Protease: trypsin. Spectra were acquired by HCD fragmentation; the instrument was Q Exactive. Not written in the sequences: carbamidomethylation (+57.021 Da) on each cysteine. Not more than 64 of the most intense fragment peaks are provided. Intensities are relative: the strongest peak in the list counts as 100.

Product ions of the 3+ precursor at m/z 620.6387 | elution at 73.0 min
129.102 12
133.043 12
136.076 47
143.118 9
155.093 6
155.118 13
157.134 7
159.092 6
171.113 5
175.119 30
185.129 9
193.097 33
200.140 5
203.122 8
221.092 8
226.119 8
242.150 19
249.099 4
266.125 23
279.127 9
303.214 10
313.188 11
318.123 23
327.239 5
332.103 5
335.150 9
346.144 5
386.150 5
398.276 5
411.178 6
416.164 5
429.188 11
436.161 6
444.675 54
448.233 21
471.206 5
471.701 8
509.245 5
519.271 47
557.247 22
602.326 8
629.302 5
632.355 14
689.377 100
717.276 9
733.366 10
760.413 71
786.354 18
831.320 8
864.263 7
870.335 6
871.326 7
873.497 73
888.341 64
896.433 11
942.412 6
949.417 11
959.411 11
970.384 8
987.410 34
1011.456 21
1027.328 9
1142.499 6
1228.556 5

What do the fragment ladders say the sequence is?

At charge 3+, a precursor m/z of 620.6387 gives a neutral mass of 1858.894 Da.

For the y series, read from the C-terminus and start from water plus a proton (19.018):
y1 175.119: +156.101 = R
y2 335.150: +160.031 = C(+57.02)
y3 448.233: +113.083 = L/I
y4 519.271: +71.038 = A
y5 632.355: +113.084 = L/I
y6 689.377: +57.022 = G
y7 760.413: +71.036 = A
y8 873.497: +113.084 = L/I
The whole peptide (MH+) lies 986.40 above the last y ion, matching a gap (residues unknown)

Starting from a proton (1.007), the b series reads from the N-terminus:
b2 266.125: +265.118 = a gap that could be H + Q
b3 429.188: +163.063 = Y
b4 557.247: +128.059 = Q
b5 717.276: +160.029 = C(+57.02)
b6 831.320: +114.044 = N
b7 888.341: +57.021 = G
b8 987.410: +99.069 = V
b ion 1228.556: +241.146 = a gap that could be L/I + Q

Together the steps give [265.118 Da]YQCNGVLAGLALCR, with each open stretch written as its mass. L stands for leucine or isoleucine, which have the same mass.

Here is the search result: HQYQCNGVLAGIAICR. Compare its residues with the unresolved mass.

265.118: HQ, 265.117 by calculation
Calculated mass 1858.893 Da; observed 1858.894 Da.

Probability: 99%
Explained peaks:
689.377  y6
873.497  y8
760.413  y7
888.341  b7
444.675  b7²⁺
136.076  imm. Y
519.271  y4
987.410  b8
175.119  y1
318.123  y2-NH3
266.125  b2
557.247  b4
448.233  y3
242.150  LAG internal
632.355  y5
133.043  imm. C(cam)
313.188  AGIA internal
959.411  a8
429.188  b3
335.150  y2
143.118  GI-CO internal
717.276  b5
185.129  LA internal
279.127  b4²⁺
970.384  b8-NH3
831.320  b6
157.134  LA-CO internal
870.335  b7-H2O
411.178  b3-H2O
436.161  b7-NH3²⁺
1228.556  b11
416.164  b6²⁺
332.103  CNG internal
171.113  GI internal
249.099  b2-NH3